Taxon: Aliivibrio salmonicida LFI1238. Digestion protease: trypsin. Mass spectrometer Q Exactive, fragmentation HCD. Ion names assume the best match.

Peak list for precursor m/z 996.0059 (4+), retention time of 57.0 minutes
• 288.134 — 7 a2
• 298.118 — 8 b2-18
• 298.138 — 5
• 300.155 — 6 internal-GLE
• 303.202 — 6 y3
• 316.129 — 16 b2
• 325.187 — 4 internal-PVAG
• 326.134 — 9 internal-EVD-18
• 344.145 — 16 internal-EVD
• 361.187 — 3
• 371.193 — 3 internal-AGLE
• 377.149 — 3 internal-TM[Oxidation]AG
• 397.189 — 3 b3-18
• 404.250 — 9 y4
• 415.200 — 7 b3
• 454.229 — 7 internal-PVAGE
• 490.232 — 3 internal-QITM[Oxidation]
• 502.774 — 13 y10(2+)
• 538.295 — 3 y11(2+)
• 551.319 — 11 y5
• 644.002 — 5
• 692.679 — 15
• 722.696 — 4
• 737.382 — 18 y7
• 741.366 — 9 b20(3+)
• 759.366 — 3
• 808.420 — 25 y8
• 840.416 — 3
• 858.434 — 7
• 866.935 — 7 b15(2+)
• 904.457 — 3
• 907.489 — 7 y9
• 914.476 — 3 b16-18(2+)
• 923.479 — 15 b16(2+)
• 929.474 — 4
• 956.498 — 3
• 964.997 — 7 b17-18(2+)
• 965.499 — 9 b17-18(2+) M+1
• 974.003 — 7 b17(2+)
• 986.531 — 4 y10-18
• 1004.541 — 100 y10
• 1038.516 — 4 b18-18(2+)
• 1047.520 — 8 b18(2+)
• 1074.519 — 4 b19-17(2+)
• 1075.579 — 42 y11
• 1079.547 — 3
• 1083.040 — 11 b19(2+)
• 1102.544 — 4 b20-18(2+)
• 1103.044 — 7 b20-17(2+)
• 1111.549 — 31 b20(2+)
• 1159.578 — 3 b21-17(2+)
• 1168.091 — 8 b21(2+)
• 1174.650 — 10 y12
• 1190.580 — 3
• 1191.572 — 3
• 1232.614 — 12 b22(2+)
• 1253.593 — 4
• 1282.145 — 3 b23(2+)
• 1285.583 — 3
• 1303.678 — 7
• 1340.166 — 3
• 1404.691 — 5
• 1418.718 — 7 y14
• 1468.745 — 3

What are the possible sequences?
EWVKPAINSEELAHQITM[Oxidation]AGLEVDEVAPVAGEFTGVK (99%)

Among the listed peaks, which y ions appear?
y3, y4, y5, y7, y8, y9, y10, y11, y12 and y14.

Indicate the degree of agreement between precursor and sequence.
The theoretical value, m/z 996.0042, yields a relative error of +1.7 ppm.